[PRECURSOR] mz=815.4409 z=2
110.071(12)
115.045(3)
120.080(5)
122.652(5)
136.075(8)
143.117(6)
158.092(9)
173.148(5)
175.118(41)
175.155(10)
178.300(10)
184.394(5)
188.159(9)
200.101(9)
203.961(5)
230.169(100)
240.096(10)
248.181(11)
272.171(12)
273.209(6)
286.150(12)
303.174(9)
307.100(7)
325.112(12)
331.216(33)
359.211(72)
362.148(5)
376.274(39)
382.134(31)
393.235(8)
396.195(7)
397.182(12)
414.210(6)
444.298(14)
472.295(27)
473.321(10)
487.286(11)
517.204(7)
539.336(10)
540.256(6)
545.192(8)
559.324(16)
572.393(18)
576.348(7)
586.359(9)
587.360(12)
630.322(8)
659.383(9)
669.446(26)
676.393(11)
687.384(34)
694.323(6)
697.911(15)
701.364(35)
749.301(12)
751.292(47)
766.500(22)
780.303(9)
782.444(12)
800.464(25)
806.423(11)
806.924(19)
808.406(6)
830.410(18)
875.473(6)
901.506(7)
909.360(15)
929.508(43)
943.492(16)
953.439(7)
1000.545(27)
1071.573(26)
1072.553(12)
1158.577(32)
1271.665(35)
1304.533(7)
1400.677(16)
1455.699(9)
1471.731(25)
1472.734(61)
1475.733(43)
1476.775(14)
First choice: [TMT6plex]-ELSQLEAAQQQR
ID confidence: 99%
PTMs: a TMT 6/10/11-plex tag on the N-terminus | Elemental formula: C65[13C]4H117N20[15N]O24 | Precursor error: -0.8 ppm | Cleavages seen: 10 of 11 | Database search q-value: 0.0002 | From protein: LEK1 (Cenpf, Q155P7) | Protein's organism: Mus musculus | Observed mass: 1628.867 Da | Order not fixed by the main ion series: none
Fragment ions:
158.09 → y1-NH3+
175.12 → y1+
200.10 → internal AQ
230.17 → tag ion
286.15 → y2-NH3+
303.17 → y2+
331.22 → a1+
359.21 → b1+
414.21 → y3-NH3+
444.30 → a2+
472.30 → b2+
559.32 → b3+
630.32 → y5+
659.38 → a4+
687.38 → b4+
701.36 → y6+
782.44 → b5-H2O+
800.46 → b5+
806.42 → precursor-H2O++
806.92 → precursor-NH3++
830.41 → y7+
929.51 → b6+
943.49 → y8+
1000.55 → b7+
1071.57 → b8+
1158.58 → y10+
1271.67 → y11+

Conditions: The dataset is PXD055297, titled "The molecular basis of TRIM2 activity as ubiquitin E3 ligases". The study covers Homo sapiens and Mus musculus. Recorded for this sample: method: TMT isobaric labelling, high pH reversed-phase fractionation, nanoLC-MS/MS DDA; fraction: fraction 7. Proteins were proteolysed with trypsin. MS/MS fragmentation: HCD.